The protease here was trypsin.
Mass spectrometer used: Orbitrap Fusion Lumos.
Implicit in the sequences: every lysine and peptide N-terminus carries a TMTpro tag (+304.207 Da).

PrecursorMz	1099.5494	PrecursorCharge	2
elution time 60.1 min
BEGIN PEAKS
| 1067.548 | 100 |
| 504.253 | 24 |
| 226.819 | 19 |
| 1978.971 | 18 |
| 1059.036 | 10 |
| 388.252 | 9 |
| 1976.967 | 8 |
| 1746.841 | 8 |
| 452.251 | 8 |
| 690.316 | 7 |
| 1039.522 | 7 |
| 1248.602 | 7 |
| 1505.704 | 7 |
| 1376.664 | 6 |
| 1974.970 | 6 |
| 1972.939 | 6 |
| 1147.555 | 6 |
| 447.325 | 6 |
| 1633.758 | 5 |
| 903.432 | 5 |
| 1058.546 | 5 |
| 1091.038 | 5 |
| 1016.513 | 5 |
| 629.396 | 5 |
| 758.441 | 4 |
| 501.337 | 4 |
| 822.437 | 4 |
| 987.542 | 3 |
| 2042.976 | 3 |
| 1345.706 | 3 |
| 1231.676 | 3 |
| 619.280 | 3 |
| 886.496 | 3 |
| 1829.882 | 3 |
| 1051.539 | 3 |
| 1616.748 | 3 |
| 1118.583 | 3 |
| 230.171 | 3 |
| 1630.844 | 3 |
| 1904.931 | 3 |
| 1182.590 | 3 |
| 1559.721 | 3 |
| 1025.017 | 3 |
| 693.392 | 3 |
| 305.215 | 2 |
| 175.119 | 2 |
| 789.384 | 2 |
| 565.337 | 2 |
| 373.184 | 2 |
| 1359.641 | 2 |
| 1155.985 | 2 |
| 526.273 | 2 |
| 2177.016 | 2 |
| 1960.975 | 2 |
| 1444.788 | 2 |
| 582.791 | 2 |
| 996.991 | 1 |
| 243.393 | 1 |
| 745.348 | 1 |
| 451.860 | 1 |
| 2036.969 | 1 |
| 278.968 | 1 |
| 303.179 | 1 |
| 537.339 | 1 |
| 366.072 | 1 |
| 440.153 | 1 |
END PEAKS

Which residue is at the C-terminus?
R, that is, arginine.

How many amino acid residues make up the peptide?
Residues: 17.

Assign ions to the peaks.
175.119 y1 +R; 303.179 y3 +GA; 504.253 y5 +NS; 619.280 y6 +D; 690.316 y7 +A; 789.384 y8 +V; 903.432 y9 +N; 1016.513 y10 +L; 1147.555 y11 +M; 1248.602 y12 +T; 1376.664 y13 +Q; 1505.704 y14 +E; 1633.758 y15 +Q; 1746.841 y16 +I; 452.251 b1 +M(ox); 565.337 b2 +I; 693.392 b3 +Q; 822.437 b4 +E; 1051.539 b6 +QT; 1182.590 b7 +M; 373.184 y4-NH3; 1359.641 y13-NH3; 1616.748 y15-NH3; 501.337 b2-CH4SO; 629.396 b3-CH4SO; 758.441 b4-CH4SO; 886.496 b5-CH4SO; 987.542 b6-CH4SO; 1118.583 b7-CH4SO; 1231.676 b8-CH4SO; 1345.706 b9-CH4SO; 1444.788 b10-CH4SO; 1630.844 b12-CH4SO; 537.339 a2; 1067.548 p-CH4SO++; 1091.038 p-NH3++; 305.215 intact tag

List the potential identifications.
M(ox)IQEQTMLNVADNSGAR (almost certain, 99%)

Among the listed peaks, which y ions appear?
y1, y3, y5, y6, y7, y8, y9, y10, y11, y12, y13, y14, y15 and y16.